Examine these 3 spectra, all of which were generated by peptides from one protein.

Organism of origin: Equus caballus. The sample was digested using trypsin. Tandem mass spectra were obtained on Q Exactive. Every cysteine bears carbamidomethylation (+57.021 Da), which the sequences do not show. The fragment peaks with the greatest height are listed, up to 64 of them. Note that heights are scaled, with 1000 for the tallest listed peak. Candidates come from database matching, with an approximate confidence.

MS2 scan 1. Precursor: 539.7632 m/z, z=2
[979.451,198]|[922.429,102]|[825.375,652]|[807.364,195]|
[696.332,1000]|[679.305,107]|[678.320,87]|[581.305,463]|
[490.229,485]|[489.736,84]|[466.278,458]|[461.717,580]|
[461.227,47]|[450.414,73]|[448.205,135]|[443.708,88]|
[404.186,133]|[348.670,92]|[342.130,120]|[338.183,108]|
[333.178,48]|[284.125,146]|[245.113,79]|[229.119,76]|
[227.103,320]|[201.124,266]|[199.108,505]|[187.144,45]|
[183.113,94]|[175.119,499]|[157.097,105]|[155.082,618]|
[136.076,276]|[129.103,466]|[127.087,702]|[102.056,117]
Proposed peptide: VGPEN[+0.9840]DKYR, near certain
Identified fragments: 696.332 = y5, 127.087 = GP-28 internal, 825.375 = y6, 155.082 = GP internal, 461.717 = y7^2, 199.108 = PE-28 internal, 175.119 = y1, 490.229 = y8^2, 129.103 = a2, 581.305 = y4, 466.278 = y3, 227.103 = PE internal, 136.076 = imm(Y), 979.451 = y8, 807.364 = y6-18, 284.125 = GPE internal, 404.186 = y6-18^2, 342.130 = PEN[+0.9840] internal, 102.056 = imm(E), 338.183 = y2, 679.305 = y5-17, 157.097 = b2, 922.429 = y7, 348.670 = y5^2, 678.320 = y5-18

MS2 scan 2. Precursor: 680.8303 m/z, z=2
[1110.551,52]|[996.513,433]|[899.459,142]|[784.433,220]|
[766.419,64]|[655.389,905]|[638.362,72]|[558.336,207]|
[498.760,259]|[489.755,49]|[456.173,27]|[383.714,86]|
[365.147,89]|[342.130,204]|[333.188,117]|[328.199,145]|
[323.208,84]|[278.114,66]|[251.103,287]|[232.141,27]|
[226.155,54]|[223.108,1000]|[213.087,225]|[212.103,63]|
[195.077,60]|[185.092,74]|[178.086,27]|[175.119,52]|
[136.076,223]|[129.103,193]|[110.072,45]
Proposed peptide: SYNPDEPPKTGR, near certain
Identified fragments: 223.108 = a2, 655.389 = y6, 996.513 = y9, 251.103 = b2, 498.760 = y9^2, 213.087 = PD internal, 136.076 = imm(Y), 784.433 = y7, 558.336 = y5, 342.130 = PDE internal, 328.199 = y6^2, 899.459 = y8, 333.188 = y3, 365.147 = b3, 383.714 = y7-18^2, 323.208 = PPK internal, 185.092 = PD-28 internal, 638.362 = y6-17, 278.114 = YN internal, 766.419 = y7-18, 212.103 = NP internal, 226.155 = PK internal, 175.119 = y1, 1110.551 = y10, 489.755 = y9-18^2, 456.173 = NPDE internal, 232.141 = y2

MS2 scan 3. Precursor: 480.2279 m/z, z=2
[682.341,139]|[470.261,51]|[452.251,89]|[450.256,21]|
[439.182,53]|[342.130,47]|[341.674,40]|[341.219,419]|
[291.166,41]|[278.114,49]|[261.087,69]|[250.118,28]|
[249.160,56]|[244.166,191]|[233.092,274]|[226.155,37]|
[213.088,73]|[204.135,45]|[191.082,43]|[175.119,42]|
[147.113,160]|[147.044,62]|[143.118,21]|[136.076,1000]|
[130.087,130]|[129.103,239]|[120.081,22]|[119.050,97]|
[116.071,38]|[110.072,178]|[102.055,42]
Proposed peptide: YNPDEPPK, near certain
Identified fragments: 136.076 = imm(Y), 341.219 = y3, 129.103 = y1-18, 244.166 = y2, 147.113 = y1, 682.341 = y6, 130.087 = y1-17, 452.251 = y4-18, 213.088 = PD internal, 261.087 = b2-17, 439.182 = PDEP internal, 470.261 = y4, 278.114 = b2, 342.130 = PDE internal, 102.055 = imm(E), 341.674 = y6^2, 226.155 = y2-18, 250.118 = a2

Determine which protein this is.
Fibrinogen gamma chain (FGG, F6W2Y1).

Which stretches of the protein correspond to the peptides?
SYNPDEPPKTGR (93-104), YNPDEPPK (94-101), VGPENDKYR (300-308).

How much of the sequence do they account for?
Sequence coverage is 5% (21 of 444 residues).